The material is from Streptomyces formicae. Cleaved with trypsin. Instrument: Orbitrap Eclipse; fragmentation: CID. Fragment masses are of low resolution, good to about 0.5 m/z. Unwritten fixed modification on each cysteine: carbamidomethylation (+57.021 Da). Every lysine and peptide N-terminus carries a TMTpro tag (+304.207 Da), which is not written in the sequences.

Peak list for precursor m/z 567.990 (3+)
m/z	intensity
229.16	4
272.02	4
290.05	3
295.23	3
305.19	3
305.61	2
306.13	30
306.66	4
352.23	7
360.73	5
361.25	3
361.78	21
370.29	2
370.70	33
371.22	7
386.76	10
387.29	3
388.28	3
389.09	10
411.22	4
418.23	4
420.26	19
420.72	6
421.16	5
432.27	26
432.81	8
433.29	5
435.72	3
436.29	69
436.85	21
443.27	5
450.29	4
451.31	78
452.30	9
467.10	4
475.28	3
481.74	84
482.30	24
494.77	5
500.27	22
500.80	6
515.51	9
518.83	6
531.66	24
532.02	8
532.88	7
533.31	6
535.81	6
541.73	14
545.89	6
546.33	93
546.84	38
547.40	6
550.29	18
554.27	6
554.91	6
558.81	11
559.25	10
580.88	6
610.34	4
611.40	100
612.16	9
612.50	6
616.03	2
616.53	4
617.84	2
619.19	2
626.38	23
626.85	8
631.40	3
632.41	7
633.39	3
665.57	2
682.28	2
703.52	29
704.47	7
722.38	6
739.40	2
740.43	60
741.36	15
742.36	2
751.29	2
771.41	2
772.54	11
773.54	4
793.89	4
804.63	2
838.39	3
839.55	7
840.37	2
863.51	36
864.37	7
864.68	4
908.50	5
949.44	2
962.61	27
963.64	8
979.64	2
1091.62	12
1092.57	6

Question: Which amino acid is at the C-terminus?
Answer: Lysine, symbol K.

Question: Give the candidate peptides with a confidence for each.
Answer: ITLACVECK, probability 99%

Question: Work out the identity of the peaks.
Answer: 306.13 is y2 2+; 370.70 is y3 2+; 418.23 is b1; 420.26 is y4 2+; 432.27 is b5 2+; 451.31 is y1; 452.30 is y1 iso1; 481.74 is b6 2+; 500.27 is y5 2+; 535.81 is y6 2+; 546.33 is b7 2+; 611.40 is y2; 626.38 is b8 2+; 632.41 is b3; 633.39 is b3 iso1; 703.52 is b4; 704.47 is b4 iso1; 722.38 is y3-H2O; 740.43 is y3; 741.36 is y3 iso1; 839.55 is y4; 840.37 is y4 iso1; 863.51 is b5; 864.37 is b5 iso1; 962.61 is b6; 963.64 is b6 iso1; 1091.62 is b7; 1092.57 is b7 iso1

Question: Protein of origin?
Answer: Large ribosomal subunit protein bL33 (rpmG, A0A291QE50), residues 10 to 18.

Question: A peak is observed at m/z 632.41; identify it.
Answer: At m/z 632.41 the ion is b3, which denotes the first 3 residues (ITL), charge 1+.